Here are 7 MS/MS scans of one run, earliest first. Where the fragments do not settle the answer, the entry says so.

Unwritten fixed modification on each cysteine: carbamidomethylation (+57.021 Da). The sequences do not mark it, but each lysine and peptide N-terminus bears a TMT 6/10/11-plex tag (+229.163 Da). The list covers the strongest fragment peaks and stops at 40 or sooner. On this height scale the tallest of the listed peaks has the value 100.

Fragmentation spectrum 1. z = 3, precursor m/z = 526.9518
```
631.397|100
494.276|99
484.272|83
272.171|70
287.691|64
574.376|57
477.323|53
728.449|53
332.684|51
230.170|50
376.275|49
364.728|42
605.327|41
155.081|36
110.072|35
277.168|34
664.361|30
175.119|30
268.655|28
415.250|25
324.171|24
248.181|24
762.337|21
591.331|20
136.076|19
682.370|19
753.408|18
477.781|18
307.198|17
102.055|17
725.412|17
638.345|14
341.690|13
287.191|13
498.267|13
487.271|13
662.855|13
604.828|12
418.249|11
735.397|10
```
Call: GQS[Phospho]PTAPGPTK, high, 90%
PTMs: phosphorylation on S3
Chemical formula: C60[13C]8H114N15[15N]2O23P
Calculated monoisotopic mass: 1577.8220 Da
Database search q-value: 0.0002
Observed mass: 1577.834 Da
Peak labels:
155.08: internal PG
230.17: tag ion
287.19: b1
287.69: y3++
307.20: y4-H2O++
364.73: y5++
376.28: y1
415.25: b2
477.32: y2
484.27: b3-H3PO4
574.38: y3
631.40: y4
682.37: b5-H3PO4
728.45: y5
753.41: b6-H3PO4
762.34: b5-H2O

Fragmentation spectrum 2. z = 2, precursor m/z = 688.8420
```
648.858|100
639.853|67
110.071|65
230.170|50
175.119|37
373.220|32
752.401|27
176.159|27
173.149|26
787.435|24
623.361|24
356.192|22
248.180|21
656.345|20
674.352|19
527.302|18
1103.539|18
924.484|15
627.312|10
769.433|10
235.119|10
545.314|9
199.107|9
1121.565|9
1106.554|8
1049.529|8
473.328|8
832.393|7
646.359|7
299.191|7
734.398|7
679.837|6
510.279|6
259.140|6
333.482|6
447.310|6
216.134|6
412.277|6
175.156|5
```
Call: S[Phospho]LDEIHPTR, very high, 99%
PTMs: phosphorylation on S1
Chemical formula: C53[13C]4H95N15[15N]O21P
Calculated monoisotopic mass: 1375.6700 Da
Observed mass: 1375.669 Da
Peak labels:
110.07: imm. H
175.12: y1
199.11: internal PT
230.17: tag ion
235.12: internal HP
259.14: y2-NH3
356.19: y3-NH3
373.22: y3
412.28: b2-H3PO4
510.28: y4
527.30: b3-H3PO4
623.36: y5
639.85: p-H3PO4++
656.35: b4-H3PO4
679.84: p-H2O++
734.40: y6-H2O
752.40: y6
769.43: b5-H3PO4

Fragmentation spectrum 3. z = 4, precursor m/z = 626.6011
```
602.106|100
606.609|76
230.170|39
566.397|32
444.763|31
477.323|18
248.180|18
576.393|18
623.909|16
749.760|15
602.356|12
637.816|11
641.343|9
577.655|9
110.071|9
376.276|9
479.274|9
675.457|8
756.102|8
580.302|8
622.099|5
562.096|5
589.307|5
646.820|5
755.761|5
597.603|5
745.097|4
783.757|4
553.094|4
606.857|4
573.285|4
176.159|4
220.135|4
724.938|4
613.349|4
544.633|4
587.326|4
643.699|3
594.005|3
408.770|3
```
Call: KGEDS[Phospho]SDDKVVVTK, very high, 98%
PTMs: phosphorylation on S5
Chemical formula: C94[13C]16H188N21[15N]4O37P
Calculated monoisotopic mass: 2502.3754 Da
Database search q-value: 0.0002
Observed mass: 2502.375 Da
Peak labels:
230.17: tag ion
376.28: y1
444.76: b4++
477.32: y2
479.27: b5-H3PO4++
566.40: y6++
576.39: y3
580.30: b7-H3PO4++
602.11: p-H3PO4++++
602.36: p-H3PO4++++ isotope
622.10: p-H2O++++
623.91: y7++
637.82: b8-H3PO4++
675.46: y4
724.94: y9++

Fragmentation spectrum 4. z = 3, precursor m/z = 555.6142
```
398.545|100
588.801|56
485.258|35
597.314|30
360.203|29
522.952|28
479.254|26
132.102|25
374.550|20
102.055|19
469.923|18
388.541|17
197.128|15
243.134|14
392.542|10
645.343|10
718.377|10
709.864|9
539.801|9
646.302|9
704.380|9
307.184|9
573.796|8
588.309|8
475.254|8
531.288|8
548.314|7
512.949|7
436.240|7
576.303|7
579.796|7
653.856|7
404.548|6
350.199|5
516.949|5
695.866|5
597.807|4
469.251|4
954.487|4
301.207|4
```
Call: AS[Phospho]SRPRPDDLEI, low, 60%; ASS[Phospho]RPRPDDLEI, low, 40%
Observed mass: 1663.821 Da
Peak labels (first sequence):
102.06: imm. E
132.10: y1
243.13: y2-H2O
301.21: b1
307.18: b4-H3PO4++
522.95: p-H3PO4+++
539.80: b8-H3PO4++
597.31: b9-H3PO4++
646.30: b9++
653.86: b10-H3PO4++
718.38: b11-H3PO4++
954.49: y8

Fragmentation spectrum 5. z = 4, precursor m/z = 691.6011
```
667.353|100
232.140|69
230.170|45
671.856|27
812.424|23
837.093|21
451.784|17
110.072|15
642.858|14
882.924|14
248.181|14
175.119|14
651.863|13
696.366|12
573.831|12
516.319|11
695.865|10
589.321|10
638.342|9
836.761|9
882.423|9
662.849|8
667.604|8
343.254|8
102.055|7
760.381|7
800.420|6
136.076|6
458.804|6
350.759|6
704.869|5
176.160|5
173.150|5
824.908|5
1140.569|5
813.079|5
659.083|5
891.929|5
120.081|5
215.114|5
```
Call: LKFS[Phospho]DDEDEEDVVKDGR, very high, 99%
PTMs: phosphorylation on S4
Chemical formula: C107[13C]12H191N25[15N]3O44P
Calculated monoisotopic mass: 2762.3620 Da
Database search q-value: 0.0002
Observed mass: 2762.375 Da
Peak labels:
102.06: imm. E
120.08: imm. F
175.12: y1
215.11: y2-NH3
230.17: tag ion
232.14: y2
343.25: b1
350.76: b2++
451.78: y6++
458.80: b4-H3PO4++
516.32: b5-H3PO4++
638.34: y9++
760.38: y11++
824.91: b10-H3PO4++
882.42: b11-H3PO4++
882.92: b11-H3PO4++ isotope

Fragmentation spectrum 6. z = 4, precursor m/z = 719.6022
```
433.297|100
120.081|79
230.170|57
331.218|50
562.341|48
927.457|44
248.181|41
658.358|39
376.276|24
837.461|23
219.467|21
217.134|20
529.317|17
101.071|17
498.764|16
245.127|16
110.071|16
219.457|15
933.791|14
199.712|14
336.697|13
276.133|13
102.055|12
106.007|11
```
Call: TPTEEGT[Phospho]PTSEQNPFLFQEGK, moderate, 80%; something else, very low, 20%
Observed mass: 2874.380 Da
Peak labels:
101.07: imm. Q
102.06: imm. E
120.08: imm. F
217.13: internal PF-CO
230.17: tag ion
245.13: internal PF
276.13: internal FQ
331.22: b1
336.70: y4-H2O++
376.28: y1
433.30: y2
529.32: b3
562.34: y3
658.36: b4
837.46: y5
927.46: b7-H3PO4

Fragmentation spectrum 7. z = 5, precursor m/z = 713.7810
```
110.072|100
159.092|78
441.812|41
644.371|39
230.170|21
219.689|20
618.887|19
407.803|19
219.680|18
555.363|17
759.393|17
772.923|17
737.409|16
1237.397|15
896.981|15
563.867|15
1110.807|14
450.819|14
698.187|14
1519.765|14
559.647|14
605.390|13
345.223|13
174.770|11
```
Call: LKIS[Phospho]PEQHWDFTAEDLKDLGEIGR, high, 90%
PTMs: phosphorylation on S4
Chemical formula: C149[13C]12H254N36[15N]3O49P
Calculated monoisotopic mass: 3563.8634 Da
Observed mass: 3563.869 Da
Peak labels:
110.07: imm. H
159.09: imm. W
230.17: tag ion
345.22: y3
441.81: b4-H3PO4++
618.89: b7-H3PO4++
644.37: y6
737.41: y11++
759.39: y7
772.92: y12++
896.98: y14++

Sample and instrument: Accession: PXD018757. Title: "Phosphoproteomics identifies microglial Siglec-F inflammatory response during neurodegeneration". The sample was prepared from Mus musculus. Experimental condition: method: TMT labelled, phosphopeptide enrichment, LC-MS/MS. The protease here was trypsin. Fragmentation was carried out by HCD.